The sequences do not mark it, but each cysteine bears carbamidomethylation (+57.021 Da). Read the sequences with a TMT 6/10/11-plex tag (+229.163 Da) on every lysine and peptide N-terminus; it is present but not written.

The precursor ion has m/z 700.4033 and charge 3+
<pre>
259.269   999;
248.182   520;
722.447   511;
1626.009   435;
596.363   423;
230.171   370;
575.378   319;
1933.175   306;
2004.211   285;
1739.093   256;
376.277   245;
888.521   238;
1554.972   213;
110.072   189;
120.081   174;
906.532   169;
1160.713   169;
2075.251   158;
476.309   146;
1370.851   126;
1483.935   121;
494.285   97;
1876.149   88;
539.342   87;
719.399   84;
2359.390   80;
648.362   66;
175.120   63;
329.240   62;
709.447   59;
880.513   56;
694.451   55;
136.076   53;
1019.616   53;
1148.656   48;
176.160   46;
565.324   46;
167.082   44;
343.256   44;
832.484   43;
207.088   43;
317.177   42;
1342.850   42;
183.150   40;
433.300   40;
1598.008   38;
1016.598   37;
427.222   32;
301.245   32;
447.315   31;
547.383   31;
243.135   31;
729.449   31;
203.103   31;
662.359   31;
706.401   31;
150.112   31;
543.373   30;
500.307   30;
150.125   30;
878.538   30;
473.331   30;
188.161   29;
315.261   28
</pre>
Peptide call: VFVFPSLEAGNIGYK [firm, 99%]
Elemental formula: C95[13C]8H157N19[15N]2O25; Calculated monoisotopic mass: 2098.1869 Da; Share of listed intensity explained: 38%; Bond coverage: 12 of 14; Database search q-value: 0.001; Protein match: Phosphate acetyltransferase (pta, P39646); Residues: 263-277; Protein's organism: Bacillus subtilis; Specificity: one end was not made by the enzyme; Residues the ladder does not order: P5-S6, G10-N11
Fragment annotation:
- imm. F, 120.081
- imm. Y, 136.076
- whole tag, 230.171
- a1, 301.245
- b1, 329.240
- y1, 376.277
- internal-PSLE, 427.222
- b2, 476.309
- y2, 539.342
- a3, 547.383
- b3, 575.378
- y3, 596.363
- a4, 694.451
- y4, 709.447
- b4, 722.447
- a6, 878.538
- y6, 880.513
- b6-H2O, 888.521
- b6, 906.532
- b7, 1019.616
- b8, 1148.656

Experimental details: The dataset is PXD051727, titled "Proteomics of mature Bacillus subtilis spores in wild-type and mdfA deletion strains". Sample organism: Bacillus subtilis PY79. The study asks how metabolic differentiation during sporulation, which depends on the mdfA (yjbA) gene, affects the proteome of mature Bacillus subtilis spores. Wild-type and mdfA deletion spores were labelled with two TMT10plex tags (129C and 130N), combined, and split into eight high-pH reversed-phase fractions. Conditions of this sample: strain: PY79; material: mature spores; extract: high pH reversed-phase peptide fraction; fraction: 8. Digest: trypsin. MS used: Orbitrap Fusion.